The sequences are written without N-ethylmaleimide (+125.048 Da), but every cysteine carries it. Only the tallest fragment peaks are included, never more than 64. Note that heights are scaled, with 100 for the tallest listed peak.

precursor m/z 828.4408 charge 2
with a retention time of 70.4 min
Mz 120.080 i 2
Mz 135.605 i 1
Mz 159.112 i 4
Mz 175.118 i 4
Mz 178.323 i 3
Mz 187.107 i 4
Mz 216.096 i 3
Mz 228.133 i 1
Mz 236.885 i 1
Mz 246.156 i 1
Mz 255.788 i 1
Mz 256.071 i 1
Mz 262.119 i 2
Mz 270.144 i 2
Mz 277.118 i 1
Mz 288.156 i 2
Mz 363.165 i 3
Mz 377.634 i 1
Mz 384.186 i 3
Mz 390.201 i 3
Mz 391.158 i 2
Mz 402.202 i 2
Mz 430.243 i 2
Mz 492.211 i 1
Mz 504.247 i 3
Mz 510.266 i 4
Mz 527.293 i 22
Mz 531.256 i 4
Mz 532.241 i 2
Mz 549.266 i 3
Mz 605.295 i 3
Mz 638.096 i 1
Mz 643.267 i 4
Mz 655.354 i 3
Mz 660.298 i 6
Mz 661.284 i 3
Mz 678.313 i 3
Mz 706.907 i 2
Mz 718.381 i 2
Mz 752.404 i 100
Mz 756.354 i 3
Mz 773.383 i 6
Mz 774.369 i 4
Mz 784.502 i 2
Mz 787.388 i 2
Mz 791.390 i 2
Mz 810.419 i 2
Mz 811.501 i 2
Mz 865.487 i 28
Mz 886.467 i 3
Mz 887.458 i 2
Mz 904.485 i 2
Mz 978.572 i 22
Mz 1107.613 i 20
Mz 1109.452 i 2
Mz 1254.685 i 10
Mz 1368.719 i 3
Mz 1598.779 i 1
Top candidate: SVTNFELLPQPPSAR (confident)
PTMs: none
Monoisotopic mass: 1654.8679 Da
Precursor mass error: -0.5 ppm
Bond coverage: 12 of 14
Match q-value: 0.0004
Observed mass: 1654.867 Da
Fragment assignments:
- 175.118: y1+
- 246.156: y2+
- 430.243: y4+
- 527.293: y5+
- 655.354: y6+
- 752.404: y7+
- 865.487: y8+
- 978.572: y9+
- 1107.613: y10+
- 1254.685: y11+
- 1368.719: y12+
- 187.107: b2+
- 288.156: b3+
- 402.202: b4+
- 549.266: b5+
- 678.313: b6+
- 791.390: b7+
- 904.485: b8+
- 510.266: y5-NH3+
- 270.144: b3-H2O+
- 384.186: b4-H2O+
- 531.256: b5-H2O+
- 532.241: b5-NH3+
- 660.298: b6-H2O+
- 661.284: b6-NH3+
- 773.383: b7-H2O+
- 774.369: b7-NH3+
- 886.467: b8-H2O+
- 887.458: b8-NH3+
- 159.112: a2+
- 216.096: internal TN
- 262.119: internal NF
- 277.118: internal FE
- 363.165: internal TNF
- 390.201: internal FEL
- 391.158: internal NFE
- 492.211: internal TNFE
- 504.247: internal NFEL
- 120.080: imm. F

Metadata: Species listed for the study: Yarrowia lipolytica and Rhodotorula toruloides. Proteolysis was carried out with trypsin. Method used for fragmentation: HCD.